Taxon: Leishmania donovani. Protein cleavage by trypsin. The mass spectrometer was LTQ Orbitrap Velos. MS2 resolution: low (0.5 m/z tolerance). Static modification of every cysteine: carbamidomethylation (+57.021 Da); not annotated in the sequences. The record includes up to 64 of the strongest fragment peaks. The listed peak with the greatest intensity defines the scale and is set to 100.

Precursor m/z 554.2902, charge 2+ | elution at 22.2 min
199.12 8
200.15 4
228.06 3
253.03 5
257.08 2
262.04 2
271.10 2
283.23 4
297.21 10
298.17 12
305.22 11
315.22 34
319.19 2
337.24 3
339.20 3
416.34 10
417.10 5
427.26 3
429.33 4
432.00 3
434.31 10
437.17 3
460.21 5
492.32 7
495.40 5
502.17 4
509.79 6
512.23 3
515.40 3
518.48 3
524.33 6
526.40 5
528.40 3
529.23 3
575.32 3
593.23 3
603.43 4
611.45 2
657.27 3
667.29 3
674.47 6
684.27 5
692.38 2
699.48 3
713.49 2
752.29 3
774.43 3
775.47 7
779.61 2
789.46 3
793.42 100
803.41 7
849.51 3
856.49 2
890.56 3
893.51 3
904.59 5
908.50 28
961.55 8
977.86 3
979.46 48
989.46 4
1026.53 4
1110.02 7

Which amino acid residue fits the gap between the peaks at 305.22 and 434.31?
The residue matching the gap of 129.09 is glutamate (E), residue mass 129.04.

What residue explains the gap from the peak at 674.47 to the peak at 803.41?
Peak-to-peak difference 128.94; matches glutamate (E), residue mass 129.04.

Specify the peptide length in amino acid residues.
Length: 10 residues.

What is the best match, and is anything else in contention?
KADPYVESAK
Confidence in the match: 0.99

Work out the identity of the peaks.
y3 at 305.22, y4 at 434.31, y7 at 793.42, y8 at 908.50, y9 at 979.46, b3 at 315.22, b5 at 575.32, b6 at 674.47, b7 at 803.41, y4-18 at 416.34, y5-18 at 515.40, b3-18 at 297.21, b3-17 at 298.17

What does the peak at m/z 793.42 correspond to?
Ion y7 is the peak at m/z 793.42: the last 7 residues (PYVESAK), charge 1+.

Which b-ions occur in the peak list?
b3, b5, b6 and b7.